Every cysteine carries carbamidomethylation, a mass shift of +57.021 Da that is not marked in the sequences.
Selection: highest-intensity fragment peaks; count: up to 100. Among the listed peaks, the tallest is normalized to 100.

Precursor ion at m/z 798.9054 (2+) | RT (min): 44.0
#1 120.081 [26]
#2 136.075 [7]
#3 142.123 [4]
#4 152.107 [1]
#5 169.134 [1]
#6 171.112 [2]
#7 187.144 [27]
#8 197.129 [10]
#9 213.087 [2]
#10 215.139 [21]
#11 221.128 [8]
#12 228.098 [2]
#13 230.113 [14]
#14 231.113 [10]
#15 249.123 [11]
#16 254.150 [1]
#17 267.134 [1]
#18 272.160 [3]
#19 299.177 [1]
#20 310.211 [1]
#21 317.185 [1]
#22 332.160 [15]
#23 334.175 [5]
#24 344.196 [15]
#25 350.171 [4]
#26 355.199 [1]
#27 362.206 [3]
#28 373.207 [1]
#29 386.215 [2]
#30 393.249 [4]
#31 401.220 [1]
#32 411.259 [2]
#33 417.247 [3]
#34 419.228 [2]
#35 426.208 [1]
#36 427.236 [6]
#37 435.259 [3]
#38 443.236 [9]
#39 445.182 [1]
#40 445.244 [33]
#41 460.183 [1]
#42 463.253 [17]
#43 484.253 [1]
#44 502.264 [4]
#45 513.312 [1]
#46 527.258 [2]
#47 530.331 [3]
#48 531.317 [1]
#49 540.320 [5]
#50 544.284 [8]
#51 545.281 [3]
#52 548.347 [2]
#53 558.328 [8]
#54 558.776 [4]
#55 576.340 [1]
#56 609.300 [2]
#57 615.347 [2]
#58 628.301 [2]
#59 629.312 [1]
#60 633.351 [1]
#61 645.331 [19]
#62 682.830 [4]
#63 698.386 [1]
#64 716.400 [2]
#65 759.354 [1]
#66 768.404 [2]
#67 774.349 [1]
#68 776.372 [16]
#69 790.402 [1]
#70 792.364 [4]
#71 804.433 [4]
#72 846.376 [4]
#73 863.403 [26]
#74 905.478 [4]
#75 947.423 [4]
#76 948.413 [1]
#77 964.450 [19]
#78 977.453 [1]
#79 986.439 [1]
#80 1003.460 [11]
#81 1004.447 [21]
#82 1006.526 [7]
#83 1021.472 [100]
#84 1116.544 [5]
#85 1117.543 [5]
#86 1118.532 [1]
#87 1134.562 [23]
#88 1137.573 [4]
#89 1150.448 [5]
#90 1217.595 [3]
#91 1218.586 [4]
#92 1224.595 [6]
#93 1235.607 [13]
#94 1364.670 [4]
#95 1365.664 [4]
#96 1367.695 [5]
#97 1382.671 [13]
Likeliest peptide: LTFTIGTSMTTGRPN (very strong, 99%)
Molecular formula: C68H113N19O23S | Precursor mass error: -0.9 ppm | Matched intensity: 84% | Backbone bonds with an ion: 12 of 14 | Source protein: Probable E3 ubiquitin-protein ligase DTX3 (DTX3, Q8N9I9) | Protein positions: 290-304 | Species: Homo sapiens
What each peak is: 120.081 [immonium F] | 171.112 [int IG] | 187.144 [a2] | 197.129 [b2-H2O] | 213.087 [y2-NH3] | 215.139 [b2] | 221.128 [int TF-CO] | 230.113 [y2] | 231.113 [int TF-H2O] | 249.123 [int TF] | 254.150 [int TIG-H2O] | 272.160 [int TIG] | 332.160 [int TFT-H2O] | 344.196 [b3-H2O] | 350.171 [int TFT] | 362.206 [b3] | 373.207 [int TIGT] | 386.215 [y3] | 419.228 [int FTIG] | 426.208 [y4-NH3] | 435.259 [a4] | 443.236 [y4] | 445.244 [b4-H2O] | 463.253 [b4] | 527.258 [y5-NH3] | 544.284 [y5] | 548.347 [a5] | 558.328 [b5-H2O] | 558.776 [y11-H2O 2+] | 576.340 [b5] | 609.300 [y12-H2O 2+] | 615.347 [b6-H2O] | 628.301 [y6-NH3] | 645.331 [y6] | 682.830 [y13-H2O 2+] | 716.400 [b7-H2O] | 776.372 [y7] | 846.376 [y8-NH3] | 863.403 [y8] | 947.423 [y9-NH3] | 964.450 [y9] | 1003.460 [y10-H2O] | 1004.447 [y10-NH3] | 1021.472 [y10] | 1116.544 [y11-H2O] | 1117.543 [y11-H2O 13C] | 1134.562 [y11] | 1217.595 [y12-H2O] | 1218.586 [y12-NH3] | 1235.607 [y12] | 1364.670 [y13-H2O] | 1365.664 [y13-H2O 13C] | 1367.695 [b13] | 1382.671 [y13]

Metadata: The sample under study is from Homo sapiens. Fragmentation type: HCD.